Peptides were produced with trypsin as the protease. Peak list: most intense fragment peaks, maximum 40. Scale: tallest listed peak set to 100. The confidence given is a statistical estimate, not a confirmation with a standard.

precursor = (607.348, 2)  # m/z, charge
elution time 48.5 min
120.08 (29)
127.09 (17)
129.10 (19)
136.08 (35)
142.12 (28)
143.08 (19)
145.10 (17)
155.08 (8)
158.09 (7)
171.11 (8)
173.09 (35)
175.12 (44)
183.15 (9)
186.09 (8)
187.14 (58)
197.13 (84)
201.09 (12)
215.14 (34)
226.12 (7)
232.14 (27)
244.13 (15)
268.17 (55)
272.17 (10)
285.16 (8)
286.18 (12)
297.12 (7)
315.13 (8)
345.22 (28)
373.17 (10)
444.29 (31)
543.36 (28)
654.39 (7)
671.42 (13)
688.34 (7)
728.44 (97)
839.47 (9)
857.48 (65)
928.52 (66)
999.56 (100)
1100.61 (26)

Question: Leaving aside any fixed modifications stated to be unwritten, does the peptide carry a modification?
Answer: No reportable modification.

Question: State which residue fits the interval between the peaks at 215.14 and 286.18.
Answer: The distance between the peaks is 71.04, which fits the residue mass of alanine (A), 71.04.

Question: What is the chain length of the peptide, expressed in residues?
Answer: 12 amino acid residues.

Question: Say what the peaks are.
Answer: {"y1 +R": 175.12, "y2 +G": 232.14, "y3 +L": 345.22, "y4 +V": 444.29, "y5 +V": 543.36, "y6 +Q": 671.42, "y7 +G": 728.44, "y8 +E": 857.48, "y9 +A": 928.52, "y10 +A": 999.56, "y11 +T": 1100.61, "b2 +IT": 215.14, "b3 +A": 286.18, "y1-NH3": 158.09, "y6-NH3": 654.39, "y8-H2O": 839.47, "b2-H2O": 197.13, "b3-H2O": 268.17, "a2": 187.14, "int(AA)": 143.08, "int(TA-CO)": 145.10, "int(TA-H2O)": 155.08, "int(LG)": 171.11, "int(TA)": 173.09, "int(GQ)": 186.09, "int(AE)": 201.09, "int(TAA-H2O)": 226.12, "int(TAA)": 244.13, "int(GQV)": 285.16, "int(EGQ-H2O)": 297.12, "int(EGQ)": 315.13, "int(TAAE)": 373.17}

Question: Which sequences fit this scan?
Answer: ITAAEGQVVLGR (prob. 99%)

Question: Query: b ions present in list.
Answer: b2 and b3.

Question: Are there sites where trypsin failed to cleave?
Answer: No missed cleavages.